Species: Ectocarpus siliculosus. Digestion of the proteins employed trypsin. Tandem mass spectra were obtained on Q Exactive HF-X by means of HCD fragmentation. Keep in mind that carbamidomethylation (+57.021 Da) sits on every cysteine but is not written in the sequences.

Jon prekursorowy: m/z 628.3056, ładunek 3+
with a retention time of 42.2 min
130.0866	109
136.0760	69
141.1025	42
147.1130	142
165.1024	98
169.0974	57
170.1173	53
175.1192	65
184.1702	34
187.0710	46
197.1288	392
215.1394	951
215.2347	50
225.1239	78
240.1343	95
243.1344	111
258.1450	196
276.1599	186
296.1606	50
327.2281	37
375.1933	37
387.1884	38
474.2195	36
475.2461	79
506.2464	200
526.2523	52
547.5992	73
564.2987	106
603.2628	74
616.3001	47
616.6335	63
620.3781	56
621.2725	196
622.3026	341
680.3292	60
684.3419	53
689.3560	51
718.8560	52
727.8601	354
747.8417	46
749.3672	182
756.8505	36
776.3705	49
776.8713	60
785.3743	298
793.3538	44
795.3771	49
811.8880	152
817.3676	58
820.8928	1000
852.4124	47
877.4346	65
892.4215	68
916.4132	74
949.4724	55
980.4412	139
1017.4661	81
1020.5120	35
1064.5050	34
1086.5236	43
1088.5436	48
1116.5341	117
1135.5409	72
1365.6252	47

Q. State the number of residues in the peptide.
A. Its length is 16 residues.

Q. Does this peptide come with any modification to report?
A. Nope.

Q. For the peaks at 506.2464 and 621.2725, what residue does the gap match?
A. Observed 115.0261, residue mass 115.0269, matched to aspartate (D).

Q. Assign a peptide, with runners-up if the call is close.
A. EIADSFRDTVKDTEEK, probability 0.99

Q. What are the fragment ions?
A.
ion	m/z
y1	147.1130
y4	506.2464
y5	621.2725
y6	749.3672
y8++	475.2461
y9	1064.5050
y11++	684.3419
y12++	727.8601
y13++	785.3743
y14++	820.8928
y14+++	547.5992
y15++	877.4346
b2	243.1344
y1-NH3	130.0866
y2-H2O	258.1450
y3-H2O	387.1884
y5-H2O	603.2628
y12-H2O++	718.8560
y13-H2O++	776.3705
y14-H2O++	811.8880
b2-H2O	225.1239
b3-H2O	296.1606
b8-H2O	916.4132
b9-H2O	1017.4661
b10-H2O	1116.5341
b12-H2O++	680.3292
b14-H2O++	795.3771
a2	215.1394
precursor-H2O+++	622.3026
int. AD	187.0710
int. KDTE	474.2195
y13-H2O++ 13C	776.8713